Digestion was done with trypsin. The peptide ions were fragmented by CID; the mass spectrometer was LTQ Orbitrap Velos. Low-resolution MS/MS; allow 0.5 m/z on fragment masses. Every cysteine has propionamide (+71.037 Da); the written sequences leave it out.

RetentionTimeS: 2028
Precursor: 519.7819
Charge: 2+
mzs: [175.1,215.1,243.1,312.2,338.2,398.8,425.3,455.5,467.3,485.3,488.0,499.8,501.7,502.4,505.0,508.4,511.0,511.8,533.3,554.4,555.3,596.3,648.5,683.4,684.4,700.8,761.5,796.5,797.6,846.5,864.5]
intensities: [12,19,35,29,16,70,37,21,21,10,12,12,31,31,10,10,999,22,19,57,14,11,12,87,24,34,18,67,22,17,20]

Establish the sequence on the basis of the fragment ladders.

A neutral mass of 1037.549 Da follows from the precursor at m/z 519.7819 with charge 2+.

y ions read from the C-terminal end; the starting point is water plus a proton (19.018):
y2 312.2: +293.2 = a gap that fits H + R (order open)
y3 425.3: +113.1 = L/I
y4 554.4: +129.1 = E
y5 683.4: +129.0 = E
y6 796.5: +113.1 = L/I
What remains between the final y ion and the whole peptide (MH+)? 242.1 = a gap that fits E + L/I, or K/Q + N (order open)

b series from the N-terminal end, starting value H+ (1.007):
b2 243.1: +242.1 = a gap that fits E + L/I, or K/Q + N (order open)
b4 485.3: +242.2 = a gap that fits E + L/I, or K/Q + N (order open)
b? 864.5: +379.2 = residues left unassigned
From the end of the b ladder to the whole peptide (MH+, less water): 156.0 = R

The complement of y 312.2 lies 137.1 from b 864.5: H

Sequence with mass gaps: <242.1>LEELHR. Each L may be isoleucine.

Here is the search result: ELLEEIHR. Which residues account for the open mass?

EL weighs 242.127, for the gap of 242.1.
Total: 1037.551 Da calculated, 1037.549 Da from the precursor.

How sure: near certain
Peak annotations: 215.1 a2 | 243.1 b2 | 312.2 y2 | 338.2 b3-H2O | 398.8 y6^2+ | 425.3 y3 | 455.5 y7^2+ | 467.3 b4-H2O | 485.3 b4 | 511.0 precursor-H2O^2+ | 554.4 y4 | 555.3 y4 13C | 596.3 b5-H2O | 683.4 y5 | 684.4 y5 13C | 796.5 y6 | 797.6 y6 13C | 846.5 b7-H2O | 864.5 b7